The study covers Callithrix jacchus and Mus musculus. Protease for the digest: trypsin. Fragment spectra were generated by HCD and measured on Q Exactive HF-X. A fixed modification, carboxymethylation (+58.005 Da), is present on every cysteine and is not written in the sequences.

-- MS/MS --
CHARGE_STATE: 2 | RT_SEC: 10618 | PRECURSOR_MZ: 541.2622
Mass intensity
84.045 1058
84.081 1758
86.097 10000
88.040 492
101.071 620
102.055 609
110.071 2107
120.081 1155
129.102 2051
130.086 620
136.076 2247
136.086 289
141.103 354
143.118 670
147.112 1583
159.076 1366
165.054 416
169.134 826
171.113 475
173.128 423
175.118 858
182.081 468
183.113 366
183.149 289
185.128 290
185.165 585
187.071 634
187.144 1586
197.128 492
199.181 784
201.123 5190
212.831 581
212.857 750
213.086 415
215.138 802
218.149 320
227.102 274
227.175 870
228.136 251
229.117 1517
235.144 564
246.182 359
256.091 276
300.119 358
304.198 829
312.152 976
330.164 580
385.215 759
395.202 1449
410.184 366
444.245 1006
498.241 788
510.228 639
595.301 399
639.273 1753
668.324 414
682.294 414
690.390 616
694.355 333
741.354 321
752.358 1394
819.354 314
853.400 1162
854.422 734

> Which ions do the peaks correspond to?
* 86.097 = imm. L/I
* 201.123 = a2
* 136.076 = imm. Y
* 639.273 = y5
* 187.144 = internal LT-CO
* 229.117 = b2
* 395.202 = y3
* 752.358 = y6
* 853.400 = y7
* 84.045 = imm. E-H2O
* 312.152 = b3-H2O
* 175.118 = y1
* 215.138 = internal LT
* 510.228 = y4
* 102.055 = imm. E
* 330.164 = b3
* 88.040 = a1
* 197.128 = internal LT-H2O

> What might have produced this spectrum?
DLTLEDYGR
Estimated probability: 99%

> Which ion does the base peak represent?
m/z: 86.097 | Ion: imm. L/I | Description: the immonium ion of leucine or isoleucine

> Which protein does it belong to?
Hyaluronan and proteoglycan link protein 1 (Hapln1, Q9QUP5, Mus musculus), residues 130 to 138; number of other genes with the same peptide: 1.